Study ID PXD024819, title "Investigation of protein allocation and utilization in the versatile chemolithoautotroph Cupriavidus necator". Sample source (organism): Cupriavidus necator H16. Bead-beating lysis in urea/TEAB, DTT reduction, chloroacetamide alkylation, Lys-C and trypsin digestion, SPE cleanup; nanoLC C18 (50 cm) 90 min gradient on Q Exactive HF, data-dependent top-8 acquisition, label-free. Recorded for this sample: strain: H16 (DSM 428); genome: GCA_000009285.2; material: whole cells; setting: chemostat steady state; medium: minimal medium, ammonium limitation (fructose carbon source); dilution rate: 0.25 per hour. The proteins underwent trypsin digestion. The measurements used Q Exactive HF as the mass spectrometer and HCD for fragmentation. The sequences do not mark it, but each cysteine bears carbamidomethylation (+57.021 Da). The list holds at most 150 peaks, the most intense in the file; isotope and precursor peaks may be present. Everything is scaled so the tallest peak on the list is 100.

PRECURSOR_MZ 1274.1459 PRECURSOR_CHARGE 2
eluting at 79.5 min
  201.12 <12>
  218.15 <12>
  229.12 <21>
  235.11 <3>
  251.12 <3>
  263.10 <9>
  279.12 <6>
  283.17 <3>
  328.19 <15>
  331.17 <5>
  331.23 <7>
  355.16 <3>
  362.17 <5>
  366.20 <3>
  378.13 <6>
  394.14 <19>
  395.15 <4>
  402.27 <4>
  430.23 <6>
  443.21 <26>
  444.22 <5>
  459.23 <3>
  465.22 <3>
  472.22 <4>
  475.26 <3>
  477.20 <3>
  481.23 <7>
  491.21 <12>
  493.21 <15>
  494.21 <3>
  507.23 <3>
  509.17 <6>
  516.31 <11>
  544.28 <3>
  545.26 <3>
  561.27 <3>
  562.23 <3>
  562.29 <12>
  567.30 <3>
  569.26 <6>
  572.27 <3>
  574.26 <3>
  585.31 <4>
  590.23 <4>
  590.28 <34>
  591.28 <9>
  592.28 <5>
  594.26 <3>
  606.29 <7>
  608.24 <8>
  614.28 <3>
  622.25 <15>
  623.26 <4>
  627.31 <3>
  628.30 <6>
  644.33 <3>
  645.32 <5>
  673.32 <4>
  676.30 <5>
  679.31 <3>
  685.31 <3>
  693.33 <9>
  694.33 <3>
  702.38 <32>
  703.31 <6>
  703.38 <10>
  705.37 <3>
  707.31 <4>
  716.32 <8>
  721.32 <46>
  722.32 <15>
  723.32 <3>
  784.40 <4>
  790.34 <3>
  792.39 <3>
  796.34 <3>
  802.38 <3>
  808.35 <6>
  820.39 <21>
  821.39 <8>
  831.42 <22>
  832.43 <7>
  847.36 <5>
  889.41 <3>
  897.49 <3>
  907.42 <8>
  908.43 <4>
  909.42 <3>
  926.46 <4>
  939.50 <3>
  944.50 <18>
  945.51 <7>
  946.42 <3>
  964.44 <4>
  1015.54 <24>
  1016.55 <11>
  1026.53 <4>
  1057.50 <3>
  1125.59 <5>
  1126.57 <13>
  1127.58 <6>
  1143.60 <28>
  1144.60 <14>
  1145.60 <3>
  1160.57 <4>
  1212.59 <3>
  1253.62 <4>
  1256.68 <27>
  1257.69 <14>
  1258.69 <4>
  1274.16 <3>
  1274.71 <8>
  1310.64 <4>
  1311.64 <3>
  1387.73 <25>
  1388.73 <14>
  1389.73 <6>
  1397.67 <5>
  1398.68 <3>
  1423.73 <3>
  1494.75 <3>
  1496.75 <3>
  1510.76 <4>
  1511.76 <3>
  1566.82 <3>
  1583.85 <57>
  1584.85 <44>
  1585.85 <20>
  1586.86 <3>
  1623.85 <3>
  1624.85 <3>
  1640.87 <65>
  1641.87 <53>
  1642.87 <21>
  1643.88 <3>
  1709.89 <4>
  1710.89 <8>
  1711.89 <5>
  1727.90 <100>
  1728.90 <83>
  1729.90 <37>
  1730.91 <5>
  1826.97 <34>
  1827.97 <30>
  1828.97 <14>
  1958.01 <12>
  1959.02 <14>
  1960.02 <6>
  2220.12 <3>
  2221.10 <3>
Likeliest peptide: DLVDFMVSGPVMIQALEGENAIAK
Estimated confidence: 0.99
Modified residues: none
Elemental formula: C112H183N27O36S2
Precursor error: +0.5 ppm
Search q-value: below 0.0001
Stretches of unproven order: D1-L2, P10-V11, G18-E19, A23-K24
Fragment ions: 218.15 (y2) | 331.23 (y3) | 402.27 (y4) | 516.31 (y5) | 702.38 (y7) | 831.42 (y8) | 944.50 (y9) | 1015.54 (y10) | 1143.60 (y11) | 1256.68 (y12) | 1387.73 (y13) | 1583.85 (y15) | 1640.87 (y16) | 1727.90 (y17) | 1826.97 (y18) | 1958.01 (y19) | 2220.12 (y21) | 229.12 (b2) | 328.19 (b3) | 443.21 (b4) | 590.28 (b5) | 721.32 (b6) | 820.39 (b7) | 907.42 (b8) | 964.44 (b9) | 1160.57 (b11) | 1125.59 (y11-H2O) | 1126.57 (y11-NH3) | 1566.82 (y15-NH3) | 1623.85 (y16-NH3) | 1709.89 (y17-H2O) | 1710.89 (y17-NH3) | 572.27 (b5-H2O) | 703.31 (b6-H2O) | 802.38 (b7-H2O) | 889.41 (b8-H2O) | 201.12 (a2) | 562.29 (a5) | 693.33 (a6) | 792.39 (a7) | 235.11 (internal DF-CO) | 251.12 (internal FM-CO) | 263.10 (internal DF) | 279.12 (internal FM) | 362.17 (internal VDF) | 394.14 (internal DFM) | 465.22 (internal FMVS) | 475.26 (internal LVDF) | 493.21 (internal VDFM) | 395.15 (internal DFM 13C) | 444.22 (b4 13C) | 494.21 (internal VDFM 13C) | 591.28 (b5 13C) | 694.33 (a6 13C) | 703.38 (y7 13C) | 722.32 (b6 13C) | 723.32 (b6 13C2) | 821.39 (b7 13C) | 832.43 (y8 13C) | 908.43 (b8 13C) | 909.42 (b8 13C2) | 945.51 (y9 13C) | 1016.55 (y10 13C) | 1127.58 (y11-NH3 13C) | 1144.60 (y11 13C) | 1145.60 (y11 13C2) | 1257.69 (y12 13C) | 1258.69 (y12 13C2) | 1388.73 (y13 13C) | 1389.73 (y13 13C2) | 1584.85 (y15 13C) | 1585.85 (y15 13C2) | 1586.86 (y15 13C3) | 1624.85 (y16-NH3 13C) | 1641.87 (y16 13C) | 1642.87 (y16 13C2) | 1643.88 (y16 13C3) | 1711.89 (y17-NH3 13C) | 1728.90 (y17 13C) | 1729.90 (y17 13C2) | 1730.91 (y17 13C3) | 1827.97 (y18 13C) | 1828.97 (y18 13C2) | 1959.02 (y19 13C) | 1960.02 (y19 13C2)